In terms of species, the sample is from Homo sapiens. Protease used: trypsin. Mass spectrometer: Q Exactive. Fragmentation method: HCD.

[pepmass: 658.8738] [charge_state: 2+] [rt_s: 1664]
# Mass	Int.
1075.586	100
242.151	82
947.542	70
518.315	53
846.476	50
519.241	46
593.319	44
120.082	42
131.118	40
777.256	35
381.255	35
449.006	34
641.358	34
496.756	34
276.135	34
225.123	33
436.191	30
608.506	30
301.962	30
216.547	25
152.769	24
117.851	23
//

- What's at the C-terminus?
  R = arginine.

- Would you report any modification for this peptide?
  Yes, specifically a heavy SILAC label on R11.

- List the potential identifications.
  {"LQQTQSLHSLR[Label:13C(6)]": "confident"}

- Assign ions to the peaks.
  - y3, 381.26
- y4, 518.32
- y7, 846.48
- y8, 947.54
- y9, 1075.59
- b2, 242.15
- y10-H2O++, 593.32
- b2-NH3, 225.12